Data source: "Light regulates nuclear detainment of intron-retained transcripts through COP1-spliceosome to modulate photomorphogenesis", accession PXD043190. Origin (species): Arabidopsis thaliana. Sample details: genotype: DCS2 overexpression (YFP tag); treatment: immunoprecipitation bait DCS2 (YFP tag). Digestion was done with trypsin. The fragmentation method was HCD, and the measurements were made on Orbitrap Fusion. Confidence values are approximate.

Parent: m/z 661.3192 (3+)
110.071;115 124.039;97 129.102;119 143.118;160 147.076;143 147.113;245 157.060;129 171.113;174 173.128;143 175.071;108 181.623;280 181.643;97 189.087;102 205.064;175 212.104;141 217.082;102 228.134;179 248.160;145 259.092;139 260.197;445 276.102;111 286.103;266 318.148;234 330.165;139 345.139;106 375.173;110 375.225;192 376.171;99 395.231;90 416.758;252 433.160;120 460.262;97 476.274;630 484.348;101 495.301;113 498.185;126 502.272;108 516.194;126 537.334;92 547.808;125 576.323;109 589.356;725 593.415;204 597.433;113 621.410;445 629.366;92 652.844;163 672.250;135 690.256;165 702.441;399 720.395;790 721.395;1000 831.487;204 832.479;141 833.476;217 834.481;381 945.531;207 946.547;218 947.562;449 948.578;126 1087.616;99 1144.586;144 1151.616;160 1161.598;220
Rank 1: SSEETSSIDTNELITDLK (confidence 99%)
Modifications: none
Calculated monoisotopic mass: 1980.9375 Da
Intensity explained: 36%
Bond coverage: 11 of 17
Peak labels: 147.113 y1+; 260.197 y2+; 375.225 y3+; 476.274 y4+; 589.356 y5+; 702.441 y6+; 831.487 y7+; 945.531 y8+; 1161.598 y10+; 175.071 b2+; 433.160 b4+; 129.102 y1-H2O+; 1144.586 y10-NH3+; 157.060 b2-H2O+; 286.103 b3-H2O+; 516.194 b5-H2O+; 690.256 b7-H2O+; 147.076 a2+; 330.165 internal IDT; 345.139 internal TNE